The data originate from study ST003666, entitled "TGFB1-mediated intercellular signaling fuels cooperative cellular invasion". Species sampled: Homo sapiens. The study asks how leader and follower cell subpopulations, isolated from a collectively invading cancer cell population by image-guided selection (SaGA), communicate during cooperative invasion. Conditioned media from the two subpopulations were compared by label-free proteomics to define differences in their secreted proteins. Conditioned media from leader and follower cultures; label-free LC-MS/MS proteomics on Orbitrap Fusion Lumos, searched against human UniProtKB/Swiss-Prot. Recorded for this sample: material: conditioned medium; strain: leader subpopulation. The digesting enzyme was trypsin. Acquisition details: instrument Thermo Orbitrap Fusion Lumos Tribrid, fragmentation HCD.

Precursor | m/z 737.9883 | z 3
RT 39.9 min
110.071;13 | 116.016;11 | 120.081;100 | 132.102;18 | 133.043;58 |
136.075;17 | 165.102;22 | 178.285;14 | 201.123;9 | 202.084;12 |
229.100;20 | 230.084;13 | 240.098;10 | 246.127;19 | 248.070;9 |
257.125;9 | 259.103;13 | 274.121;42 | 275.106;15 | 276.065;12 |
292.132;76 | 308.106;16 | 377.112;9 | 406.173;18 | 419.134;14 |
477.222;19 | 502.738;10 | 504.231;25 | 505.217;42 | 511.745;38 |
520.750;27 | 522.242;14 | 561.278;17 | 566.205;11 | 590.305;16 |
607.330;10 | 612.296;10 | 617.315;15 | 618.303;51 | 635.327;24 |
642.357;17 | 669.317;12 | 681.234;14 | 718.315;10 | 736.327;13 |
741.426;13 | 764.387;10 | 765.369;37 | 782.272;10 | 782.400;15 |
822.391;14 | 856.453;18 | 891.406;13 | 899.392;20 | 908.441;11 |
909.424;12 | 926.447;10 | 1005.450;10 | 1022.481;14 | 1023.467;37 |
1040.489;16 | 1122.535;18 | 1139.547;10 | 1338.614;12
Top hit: QQQHLFGSNVTDC(cam)SGNFC(cam)L
Confidence: very strong
Alternative assignments: none in contention
Chemical formula: C92H138N28O32S2; Calculated mass: 2210.9473 Da; Precursor mass error: -1.9 ppm; Cleavages seen: 8 of 18; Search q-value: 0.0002; Taxon: Homo sapiens; Order taken from the database: Q3-H4, G7-S8, V10-F17
Annotation:
110.071;13 <imm H> | 116.016;11 <unassigned> | 120.081;100 <imm F> | 132.102;18 <y1> | 133.043;58 <imm C(cam)> |
136.075;17 <unassigned> | 165.102;22 <unassigned> | 178.285;14 <unassigned> | 201.123;9 <int(VT)> | 202.084;12 <int(SN)> |
229.100;20 <unassigned> | 230.084;13 <unassigned> | 240.098;10 <b2-NH3> | 246.127;19 <unassigned> | 248.070;9 <int(C(cam)S)> |
257.125;9 <b2> | 259.103;13 <int(GSN)> | 274.121;42 <y2-H2O> | 275.106;15 <unassigned> | 276.065;12 <int(DC(cam))> |
292.132;76 <y2> | 308.106;16 <int(FC(cam))> | 377.112;9 <int(TDC(cam))> | 406.173;18 <int(FGSN)> | 419.134;14 <int(C(cam)SGN)> |
477.222;19 <unassigned> | 502.738;10 <unassigned> | 504.231;25 <b4-H2O> | 505.217;42 <b4-NH3> | 511.745;38 <b9-H2O(2+)> |
520.750;27 <b9(2+)> | 522.242;14 <b4> | 561.278;17 <b10-H2O(2+)> | 566.205;11 <unassigned> | 590.305;16 <unassigned> |
607.330;10 <a5> | 612.296;10 <b11-NH3(2+)> | 617.315;15 <b5-H2O> | 618.303;51 <b5-NH3> | 635.327;24 <b5> |
642.357;17 <unassigned> | 669.317;12 <b12-H2O(2+)> | 681.234;14 <unassigned> | 718.315;10 <unassigned> | 736.327;13 <unassigned> |
741.426;13 <unassigned> | 764.387;10 <b6-H2O> | 765.369;37 <b6-NH3> | 782.272;10 <unassigned> | 782.400;15 <b6> |
822.391;14 <b7-NH3> | 856.453;18 <unassigned> | 891.406;13 <unassigned> | 899.392;20 <unassigned> | 908.441;11 <b8-H2O> |
909.424;12 <b8-NH3> | 926.447;10 <b8> | 1005.450;10 <unassigned> | 1022.481;14 <b9-H2O> | 1023.467;37 <b9-NH3> |
1040.489;16 <b9> | 1122.535;18 <b10-NH3> | 1139.547;10 <unassigned> | 1338.614;12 <b12-NH3>